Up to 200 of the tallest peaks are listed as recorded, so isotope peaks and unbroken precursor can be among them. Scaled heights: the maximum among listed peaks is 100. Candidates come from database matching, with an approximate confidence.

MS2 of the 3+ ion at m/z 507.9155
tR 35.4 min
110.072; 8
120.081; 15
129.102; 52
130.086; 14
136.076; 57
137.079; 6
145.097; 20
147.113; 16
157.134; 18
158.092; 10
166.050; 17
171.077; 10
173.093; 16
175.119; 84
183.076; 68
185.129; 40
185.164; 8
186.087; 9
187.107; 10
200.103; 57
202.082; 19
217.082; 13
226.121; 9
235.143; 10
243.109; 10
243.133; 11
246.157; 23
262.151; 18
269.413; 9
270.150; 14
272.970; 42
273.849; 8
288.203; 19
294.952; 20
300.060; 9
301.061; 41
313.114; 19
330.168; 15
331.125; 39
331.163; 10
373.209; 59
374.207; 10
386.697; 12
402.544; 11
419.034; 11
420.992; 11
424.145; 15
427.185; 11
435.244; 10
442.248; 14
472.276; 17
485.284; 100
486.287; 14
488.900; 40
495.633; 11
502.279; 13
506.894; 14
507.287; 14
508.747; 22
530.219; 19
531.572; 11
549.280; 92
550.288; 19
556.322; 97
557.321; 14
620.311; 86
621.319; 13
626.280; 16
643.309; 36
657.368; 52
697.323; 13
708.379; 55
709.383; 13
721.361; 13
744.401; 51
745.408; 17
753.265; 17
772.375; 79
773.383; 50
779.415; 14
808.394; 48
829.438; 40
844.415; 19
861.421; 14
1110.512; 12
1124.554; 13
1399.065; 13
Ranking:
1. AQNSELASTANM[Oxidation]LR (confident)
Modified residues: oxidation on M12; Bonds covered: 10 of 13; From protein: Transcription factor Jun (JUN, P05412); Location: 289-302; Organism: Homo sapiens; Stretches of unproven order: A1-Q2, N3-E5
Identified fragments:
* 485.284 = y4-CH4SO
* 556.322 = y5-CH4SO
* 549.280 = y4
* 620.311 = y5
* 175.119 = y1
* 183.076 = b2-NH3
* 373.209 = internal-LAST
* 200.103 = b2
* 657.368 = y6-CH4SO
* 744.401 = y7-CH4SO
* 808.394 = y7
* 331.125 = internal-NSE
* 643.309 = b6
* 530.219 = b5
* 550.288 = y4 13C
* 288.203 = y2
* 313.114 = internal-NSE-H2O
* 745.408 = y7-CH4SO 13C
* 626.280 = b6-NH3
* 330.168 = internal-SEL
* 557.321 = y5-CH4SO 13C
* 486.287 = y4-CH4SO 13C
* 861.421 = y8-H2O
* 721.361 = y6
* 621.319 = y5 13C
* 697.323 = b7-NH3
* 331.163 = internal-ASTA
* 435.244 = y3
* 158.092 = y1-NH3

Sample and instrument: The sample was sourced from Homo sapiens. The peptides result from digestion with trypsin. Fragmentation technique: HCD.